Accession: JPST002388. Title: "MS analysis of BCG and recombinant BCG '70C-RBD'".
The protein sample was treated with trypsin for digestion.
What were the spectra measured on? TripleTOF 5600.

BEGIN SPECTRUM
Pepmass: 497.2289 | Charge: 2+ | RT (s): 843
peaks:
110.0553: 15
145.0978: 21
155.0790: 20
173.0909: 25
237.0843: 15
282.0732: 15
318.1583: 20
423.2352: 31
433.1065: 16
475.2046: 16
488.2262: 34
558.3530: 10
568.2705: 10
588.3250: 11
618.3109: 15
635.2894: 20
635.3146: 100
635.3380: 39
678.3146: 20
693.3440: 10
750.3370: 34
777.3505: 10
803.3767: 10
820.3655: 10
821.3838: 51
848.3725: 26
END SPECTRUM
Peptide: ATADPDTFR [fairly high]
Modifications: none | Molecular formula: C42H64N12O16 | Monoisotopic mass: 992.4563 Da | Matched intensity: 57% | Measured neutral mass: 992.443 Da
Fragment annotation: 145.0978 = a2 | 155.0790 = b2-H2O | 173.0909 = b2 | 318.1583 = y5++ | 423.2352 = y3 | 488.2262 = precursor-H2O++ | 635.3146 = y5 | 750.3370 = y6 | 803.3767 = y7-H2O | 821.3838 = y7